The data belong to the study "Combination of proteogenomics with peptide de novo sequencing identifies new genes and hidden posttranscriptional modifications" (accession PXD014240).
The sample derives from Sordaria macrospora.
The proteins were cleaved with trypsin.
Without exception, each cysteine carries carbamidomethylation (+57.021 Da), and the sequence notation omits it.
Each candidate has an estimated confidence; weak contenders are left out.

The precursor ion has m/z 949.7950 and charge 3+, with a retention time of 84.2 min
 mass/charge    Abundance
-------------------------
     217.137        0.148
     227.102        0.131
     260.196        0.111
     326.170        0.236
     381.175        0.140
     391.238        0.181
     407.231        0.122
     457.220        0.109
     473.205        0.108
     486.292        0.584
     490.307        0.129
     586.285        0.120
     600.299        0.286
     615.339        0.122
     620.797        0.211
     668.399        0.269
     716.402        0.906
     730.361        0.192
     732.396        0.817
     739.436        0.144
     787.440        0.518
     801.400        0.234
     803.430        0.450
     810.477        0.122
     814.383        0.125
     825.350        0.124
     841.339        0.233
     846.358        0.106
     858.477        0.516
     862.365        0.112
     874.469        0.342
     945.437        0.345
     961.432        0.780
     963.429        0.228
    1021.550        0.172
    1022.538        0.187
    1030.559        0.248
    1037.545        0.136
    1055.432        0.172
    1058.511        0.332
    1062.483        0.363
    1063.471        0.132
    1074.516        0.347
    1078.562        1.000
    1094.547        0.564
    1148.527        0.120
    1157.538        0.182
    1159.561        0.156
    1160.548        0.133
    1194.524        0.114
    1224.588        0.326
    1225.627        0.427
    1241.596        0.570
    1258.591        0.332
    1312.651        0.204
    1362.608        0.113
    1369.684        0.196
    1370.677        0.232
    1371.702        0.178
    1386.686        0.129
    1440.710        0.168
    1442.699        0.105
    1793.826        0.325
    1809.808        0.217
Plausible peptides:
1) M(+15.99)LDNKDEVLTTMAGSFGYAAPEVMLK (0.85)
2) MLDNKDEVLTTM(+15.99)AGSFGYAAPEVMLK (0.10)
The doubt is over which residue is modified.
Modifications: oxidation on M1
Monoisotopic mass: 2846.3540 Da
Precursor mass error: +3.2 ppm
Matched intensity: 39%
Bonds covered: 15 of 25
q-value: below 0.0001
Taxon: Sordaria macrospora
Neutral mass: 2846.363 Da
Order not shown by the fragments: M1-E7, T10-M12, P21-E22, L25-K26
Fragment assignments (top candidate):
mz,ion
260.20,y2+
326.17,int PEV
391.24,y3+
490.31,y4+
716.40,y6+
787.44,y7+
858.48,y8+
862.37,b7+
961.43,b8+
1021.55,y9+
1074.52,b9+
1078.56,y10+
1225.63,y11+
1258.59,b11-H2O+
1312.65,y12+
1369.68,y13+
1370.68,y13+ 13C
1440.71,y14+
1809.81,b17-NH3+